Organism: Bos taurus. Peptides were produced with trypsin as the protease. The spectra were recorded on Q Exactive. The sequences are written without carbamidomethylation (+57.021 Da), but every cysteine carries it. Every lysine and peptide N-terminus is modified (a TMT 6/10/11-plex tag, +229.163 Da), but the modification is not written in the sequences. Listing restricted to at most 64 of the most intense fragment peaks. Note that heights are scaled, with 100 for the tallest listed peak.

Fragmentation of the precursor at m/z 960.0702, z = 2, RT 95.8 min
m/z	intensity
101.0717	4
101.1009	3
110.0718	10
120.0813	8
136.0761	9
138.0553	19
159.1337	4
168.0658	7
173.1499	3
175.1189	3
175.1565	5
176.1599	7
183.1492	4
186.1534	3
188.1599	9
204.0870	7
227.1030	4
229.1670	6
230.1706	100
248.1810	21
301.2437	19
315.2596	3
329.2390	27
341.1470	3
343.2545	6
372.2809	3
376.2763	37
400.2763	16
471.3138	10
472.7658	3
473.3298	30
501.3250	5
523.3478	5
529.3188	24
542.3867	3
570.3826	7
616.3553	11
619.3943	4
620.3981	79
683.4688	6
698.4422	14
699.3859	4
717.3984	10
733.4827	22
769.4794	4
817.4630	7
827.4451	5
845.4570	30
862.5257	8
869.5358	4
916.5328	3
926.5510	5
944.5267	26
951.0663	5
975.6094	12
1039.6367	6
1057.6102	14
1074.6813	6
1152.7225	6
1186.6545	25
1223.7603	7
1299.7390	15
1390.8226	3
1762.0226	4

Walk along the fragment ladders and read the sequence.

Charge 2+ and m/z 960.0702 put the neutral mass of the precursor at 1918.126 Da.

For the y series, read from the C-terminus and start from water plus a proton (19.018):
y1 376.2763: +357.2585 = K(+229.16)
y2 523.3478: +147.0715 = F
y3 620.3981: +97.0503 = P
y4 733.4827: +113.0846 = L/I
y5 862.5257: +129.0430 = E
y6 975.6094: +113.0837 = L/I
y7 1074.6813: +99.0719 = V
y? 1390.8226: +316.1413 = possibly C(+57.02) + R
Step from the last y ion to MH+: 528.31 = possibly L/I + W, after taking off the terminal +229.16

b ladder, read from the N-terminal end, beginning with a proton (1.007):
b1 329.2390: +328.2317 = V with the terminal +229.16
b2 400.2763: +71.0373 = A
b3 529.3188: +129.0425 = E
b4 616.3553: +87.0365 = S
b5 717.3984: +101.0431 = T
b6 845.4570: +128.0586 = Q
b7 944.5267: +99.0697 = V
b8 1057.6102: +113.0835 = L/I
b9 1186.6545: +129.0443 = E
b10 1299.7390: +113.0845 = L/I
The whole peptide (MH+ - H2O) lies 601.38 above the last b ion, matching unidentified residues

So the match is VAESTQVLELPFK, and its mass works out to 1918.118 Da. The masses do not tell L from I, so that choice is not read from the ladders.

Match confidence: confident
Fragment annotation:
immonium Q	101.0717
immonium F	120.0813
cleaved tag	230.1706
a1	301.2437
b1	329.2390
a2	372.2809
y1	376.2763
b2	400.2763
a3	501.3250
y2	523.3478
b3	529.3188
b4	616.3553
y3	620.3981
b5-H2O	699.3859
b5	717.3984
y4	733.4827
a6	817.4630
b6-H2O	827.4451
b6	845.4570
y5	862.5257
a7	916.5328
b7	944.5267
prec-H2O^2+	951.0663
y6	975.6094
b8	1057.6102
y7	1074.6813
b9	1186.6545
b10	1299.7390
y10	1390.8226